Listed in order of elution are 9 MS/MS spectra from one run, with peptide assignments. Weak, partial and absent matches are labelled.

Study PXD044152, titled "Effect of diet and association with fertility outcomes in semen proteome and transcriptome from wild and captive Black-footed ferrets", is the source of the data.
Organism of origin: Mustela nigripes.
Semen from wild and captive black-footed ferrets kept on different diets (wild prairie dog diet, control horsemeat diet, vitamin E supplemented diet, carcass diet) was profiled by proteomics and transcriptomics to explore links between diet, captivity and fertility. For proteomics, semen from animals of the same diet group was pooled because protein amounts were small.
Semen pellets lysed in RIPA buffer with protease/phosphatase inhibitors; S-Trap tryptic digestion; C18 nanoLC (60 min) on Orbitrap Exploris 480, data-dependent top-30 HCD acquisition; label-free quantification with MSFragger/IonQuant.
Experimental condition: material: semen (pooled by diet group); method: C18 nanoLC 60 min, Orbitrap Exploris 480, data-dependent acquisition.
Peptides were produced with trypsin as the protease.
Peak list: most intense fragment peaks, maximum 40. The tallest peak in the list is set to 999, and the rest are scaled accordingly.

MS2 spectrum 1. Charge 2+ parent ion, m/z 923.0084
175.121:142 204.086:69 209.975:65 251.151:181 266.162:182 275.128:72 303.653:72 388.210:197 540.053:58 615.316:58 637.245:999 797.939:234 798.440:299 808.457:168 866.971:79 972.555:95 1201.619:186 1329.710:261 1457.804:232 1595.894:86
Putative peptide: IHHKKNDVQQLTLDR (prob. 90%)
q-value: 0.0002
Labelled peaks:
175.121 y1
1201.619 y10
1329.710 y11
1457.804 y12
797.939 y13²⁺
251.151 b2
388.210 b3
266.162 int(HK)
798.440 y13²⁺ isotope

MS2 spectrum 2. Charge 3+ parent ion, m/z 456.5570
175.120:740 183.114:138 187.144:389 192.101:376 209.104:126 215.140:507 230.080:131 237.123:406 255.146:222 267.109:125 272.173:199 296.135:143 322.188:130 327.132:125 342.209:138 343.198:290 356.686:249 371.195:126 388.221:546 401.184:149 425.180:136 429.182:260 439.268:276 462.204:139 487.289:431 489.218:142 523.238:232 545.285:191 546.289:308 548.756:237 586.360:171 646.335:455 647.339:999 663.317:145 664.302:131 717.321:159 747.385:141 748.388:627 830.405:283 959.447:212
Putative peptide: ISAHELGHGMGMK (prob. 90%)
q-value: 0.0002; Protein match: Disintegrin and metalloproteinase domain-containing protein 30 (ADAM30, A0A8U0N7Z4); Protein positions: 338-350
Labelled peaks:
523.238 y5
717.321 y7
830.405 y8
959.447 y9
548.756 y10²⁺
183.114 b2-H2O

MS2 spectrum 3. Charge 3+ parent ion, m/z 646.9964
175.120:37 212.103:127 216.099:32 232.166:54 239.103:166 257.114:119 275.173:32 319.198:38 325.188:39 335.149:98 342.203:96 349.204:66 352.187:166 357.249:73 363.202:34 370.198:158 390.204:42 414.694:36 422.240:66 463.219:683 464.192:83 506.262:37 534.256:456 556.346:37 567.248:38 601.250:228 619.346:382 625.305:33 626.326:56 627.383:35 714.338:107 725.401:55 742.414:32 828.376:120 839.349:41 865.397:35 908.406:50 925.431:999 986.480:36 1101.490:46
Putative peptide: RKPDEVLDDEDAGAAPLK (prob. 90%)
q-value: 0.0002
Labelled peaks:
357.249 y3
556.346 y6
627.383 y7
742.414 y8
986.480 y10
626.326 b5
725.401 b6
363.202 b6²⁺

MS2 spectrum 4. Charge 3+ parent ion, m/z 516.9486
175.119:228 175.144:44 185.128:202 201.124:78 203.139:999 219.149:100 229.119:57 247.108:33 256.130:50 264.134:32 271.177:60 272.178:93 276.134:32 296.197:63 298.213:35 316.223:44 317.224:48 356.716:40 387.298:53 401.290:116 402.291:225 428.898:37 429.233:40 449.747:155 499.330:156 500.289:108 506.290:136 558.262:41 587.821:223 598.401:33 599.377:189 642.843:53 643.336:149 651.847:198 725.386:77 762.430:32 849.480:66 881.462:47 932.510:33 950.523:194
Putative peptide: VFQYLGEQGVRPR (prob. 99%)
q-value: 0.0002; Protein match: Phosphoethanolamine/phosphocholine phosphatase (PHOSPHO1, A0A8U0T0S7); Protein positions: 157-169
Labelled peaks:
175.119 y1
356.716 y6²⁺
449.747 y8²⁺
506.290 y9²⁺
587.821 y10²⁺
651.847 y11²⁺
725.386 y12²⁺
881.462 y8-NH3
642.843 y11-H2O²⁺
643.336 y11-NH3²⁺
219.149 a2

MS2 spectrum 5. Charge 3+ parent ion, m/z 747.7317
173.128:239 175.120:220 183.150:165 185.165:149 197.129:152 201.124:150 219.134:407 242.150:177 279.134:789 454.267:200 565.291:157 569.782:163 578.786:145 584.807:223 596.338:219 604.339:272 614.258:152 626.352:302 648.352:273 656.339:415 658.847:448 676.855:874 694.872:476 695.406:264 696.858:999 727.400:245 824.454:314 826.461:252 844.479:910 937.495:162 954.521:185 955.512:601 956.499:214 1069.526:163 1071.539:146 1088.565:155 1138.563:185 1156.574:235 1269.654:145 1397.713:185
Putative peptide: AEKGPIVEMNSIQPVKETATV (prob. 90%)
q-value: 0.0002; Protein match: Solute carrier family 2, facilitated glucose transporter member 3 (SLC2A3, M3YZ73); Protein positions: 477-497
Labelled peaks:
219.134 y2
648.352 y6
844.479 y8
596.338 b6
695.406 b7
824.454 b8
1069.526 b10
1156.574 b11
578.786 b11²⁺
1269.654 b12
1397.713 b13
201.124 y2-H2O
826.461 y8-H2O
954.521 y9-H2O
955.512 y9-NH3
937.495 b9-H2O
1138.563 b11-H2O
569.782 b11-H2O²⁺
197.129 int(PV)
242.150 int(IQ)
454.267 int(PVKE)
626.352 int(PVKETA)

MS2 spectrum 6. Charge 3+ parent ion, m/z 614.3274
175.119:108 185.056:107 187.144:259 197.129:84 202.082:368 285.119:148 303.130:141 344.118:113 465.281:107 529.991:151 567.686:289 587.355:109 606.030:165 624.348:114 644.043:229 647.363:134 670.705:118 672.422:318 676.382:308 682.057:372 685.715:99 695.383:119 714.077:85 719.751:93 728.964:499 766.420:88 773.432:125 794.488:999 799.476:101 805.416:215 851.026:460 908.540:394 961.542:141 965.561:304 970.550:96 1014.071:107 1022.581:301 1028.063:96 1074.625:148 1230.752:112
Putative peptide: [+42.0106]-ASRPAVAASSQWLEGIR (prob. 90%)
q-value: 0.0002; Protein match: Cytochrome b-c1 complex subunit 7 (LOC101680018, A0A8U0T2M5); Protein positions: 2-18
Labelled peaks:
175.119 y1
587.355 y5
773.432 y6
624.348 b6
695.383 b7
766.420 b8

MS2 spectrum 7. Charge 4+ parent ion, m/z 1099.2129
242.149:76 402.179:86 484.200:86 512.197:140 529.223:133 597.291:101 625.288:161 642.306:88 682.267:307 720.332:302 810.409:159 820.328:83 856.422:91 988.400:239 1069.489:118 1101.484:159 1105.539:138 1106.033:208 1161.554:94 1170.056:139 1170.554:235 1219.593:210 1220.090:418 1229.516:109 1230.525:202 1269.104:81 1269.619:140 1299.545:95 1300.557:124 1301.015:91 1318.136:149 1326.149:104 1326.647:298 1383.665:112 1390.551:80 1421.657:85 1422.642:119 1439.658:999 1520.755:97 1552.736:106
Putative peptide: ILQDNEC[+57.0215]DIEC[+57.0215]LQYSEMC[+57.0215]TM[+15.9949]EYIPLC[+57.0215]GSDGKNYSNK (prob. 45%); or ILQDNEC[+57.0215]DIEC[+57.0215]LQYSEM[+15.9949]C[+57.0215]TMEYIPLC[+57.0215]GSDGKNYSNK (prob. 45%)
The doubt is over which residue is modified.
Labelled peaks under the best match:
625.288 y5
810.409 y7
1069.489 y10
1229.516 y11
1439.658 y13
720.332 y13²⁺
1552.736 y14
988.400 b8
1101.484 b9
1230.525 b10
1390.551 b11
1421.657 y13-H2O
1422.642 y13-NH3
242.149 int(LQ)
402.179 int(C[+57.0215]LQ)

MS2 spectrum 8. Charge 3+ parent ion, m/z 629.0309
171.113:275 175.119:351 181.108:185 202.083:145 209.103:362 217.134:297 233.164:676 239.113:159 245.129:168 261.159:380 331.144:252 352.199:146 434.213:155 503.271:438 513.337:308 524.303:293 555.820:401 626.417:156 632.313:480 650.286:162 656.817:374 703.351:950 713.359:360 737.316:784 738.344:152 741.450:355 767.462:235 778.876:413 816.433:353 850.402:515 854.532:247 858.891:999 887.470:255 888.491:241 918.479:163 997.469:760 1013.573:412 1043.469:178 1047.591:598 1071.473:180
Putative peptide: THLPGVGAGQLLDLPLGVK (prob. 90%)
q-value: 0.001; Protein match: Fibrous sheath-interacting protein 2 isoform X1 (FSIP2, A0A8U0TFG9); Protein positions: 38-56
Labelled peaks:
513.337 y5
626.417 y6
741.450 y7
854.532 y8
767.462 y16²⁺
239.113 b2
352.199 b3
918.479 b10

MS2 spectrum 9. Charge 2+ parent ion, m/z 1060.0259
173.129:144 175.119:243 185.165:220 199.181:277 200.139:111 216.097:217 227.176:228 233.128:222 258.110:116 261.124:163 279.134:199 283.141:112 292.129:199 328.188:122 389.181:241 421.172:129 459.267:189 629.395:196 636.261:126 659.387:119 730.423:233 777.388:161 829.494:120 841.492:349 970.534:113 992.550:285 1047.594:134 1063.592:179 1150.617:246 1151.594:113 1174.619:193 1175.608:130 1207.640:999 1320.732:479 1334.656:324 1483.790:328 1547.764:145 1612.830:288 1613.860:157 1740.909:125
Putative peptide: NTYQEYLGSAYVTAVGNLR (prob. 98%)
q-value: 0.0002; Protein match: Lactotransferrin (LTF, M3YUR9); Protein positions: 677-695
Labelled peaks:
175.119 y1
459.267 y4
730.423 y7
829.494 y8
992.550 y9
1063.592 y10
1150.617 y11
1207.640 y12
1320.732 y13
1483.790 y14
1612.830 y15
1740.909 y16
216.097 b2
636.261 b5
258.110 int(QE)
292.129 int(YQ)
421.172 int(YQE)